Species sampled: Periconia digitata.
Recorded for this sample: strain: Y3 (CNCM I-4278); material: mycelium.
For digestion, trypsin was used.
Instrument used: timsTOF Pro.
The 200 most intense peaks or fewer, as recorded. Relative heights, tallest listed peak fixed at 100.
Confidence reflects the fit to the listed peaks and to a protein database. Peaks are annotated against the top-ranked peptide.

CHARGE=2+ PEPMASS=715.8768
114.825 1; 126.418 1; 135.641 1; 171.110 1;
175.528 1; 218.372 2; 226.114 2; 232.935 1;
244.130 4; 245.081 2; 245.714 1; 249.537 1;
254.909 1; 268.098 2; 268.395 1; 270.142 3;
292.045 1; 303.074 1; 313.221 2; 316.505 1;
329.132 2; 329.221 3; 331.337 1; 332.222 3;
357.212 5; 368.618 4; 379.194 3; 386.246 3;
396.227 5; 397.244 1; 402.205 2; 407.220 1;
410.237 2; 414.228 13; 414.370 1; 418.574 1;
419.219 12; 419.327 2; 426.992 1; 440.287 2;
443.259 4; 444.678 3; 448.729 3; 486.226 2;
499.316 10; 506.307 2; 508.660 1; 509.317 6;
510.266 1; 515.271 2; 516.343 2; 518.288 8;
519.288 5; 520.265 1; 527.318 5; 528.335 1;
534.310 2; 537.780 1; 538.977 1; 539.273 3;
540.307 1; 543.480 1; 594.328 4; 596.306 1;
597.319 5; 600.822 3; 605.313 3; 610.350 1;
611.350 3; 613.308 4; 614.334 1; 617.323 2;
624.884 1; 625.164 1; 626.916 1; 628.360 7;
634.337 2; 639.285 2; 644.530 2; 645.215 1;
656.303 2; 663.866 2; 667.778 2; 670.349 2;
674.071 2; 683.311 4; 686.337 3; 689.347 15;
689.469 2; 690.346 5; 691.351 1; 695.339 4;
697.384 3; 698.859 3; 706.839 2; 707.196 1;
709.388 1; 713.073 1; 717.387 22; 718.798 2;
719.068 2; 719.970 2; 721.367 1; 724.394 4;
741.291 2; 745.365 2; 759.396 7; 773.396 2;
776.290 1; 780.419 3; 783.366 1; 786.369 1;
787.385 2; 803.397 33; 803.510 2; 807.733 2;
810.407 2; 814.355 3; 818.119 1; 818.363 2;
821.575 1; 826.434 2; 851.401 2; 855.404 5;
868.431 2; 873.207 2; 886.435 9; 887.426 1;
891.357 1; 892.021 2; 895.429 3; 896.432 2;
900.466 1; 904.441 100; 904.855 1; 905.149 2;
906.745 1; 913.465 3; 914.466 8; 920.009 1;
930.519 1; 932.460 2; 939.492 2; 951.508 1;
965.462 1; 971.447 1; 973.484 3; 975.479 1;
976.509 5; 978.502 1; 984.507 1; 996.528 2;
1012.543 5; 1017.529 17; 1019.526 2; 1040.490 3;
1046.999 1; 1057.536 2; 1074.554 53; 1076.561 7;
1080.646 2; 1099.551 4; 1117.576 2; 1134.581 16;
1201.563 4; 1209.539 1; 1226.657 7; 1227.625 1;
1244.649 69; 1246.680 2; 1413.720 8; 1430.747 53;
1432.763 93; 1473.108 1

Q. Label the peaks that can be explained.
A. 226.114 (b3-H2O), 244.130 (b3), 357.212 (b4), 396.227 (b5-H2O), 402.205 (y8^2+), 414.228 (b5), 419.219 (y4), 509.317 (b6-H2O), 518.288 (y5), 519.288 (y5 isotope), 527.318 (b6), 537.780 (y11^2+), 594.328 (y12^2+), 610.350 (b7-H2O), 614.334 (y6-H2O), 628.360 (b7), 663.866 (y14-NH3^2+), 689.347 (y7), 690.346 (y7 isotope), 691.351 (y7 2nd isotope), 724.394 (b8-H2O), 786.369 (y8-NH3), 803.397 (y8), 886.435 (y9-H2O), 887.426 (y9-NH3), 904.441 (y9), 913.465 (b10), 1012.543 (b11), 1017.529 (y10), 1057.536 (y11-NH3), 1074.554 (y11), 1099.551 (b12), 1226.657 (y13-H2O), 1227.625 (b13), 1244.649 (y13), 1430.747 (p)

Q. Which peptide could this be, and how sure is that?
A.
  SVGLGITNGNVSQGK - very strong, 99%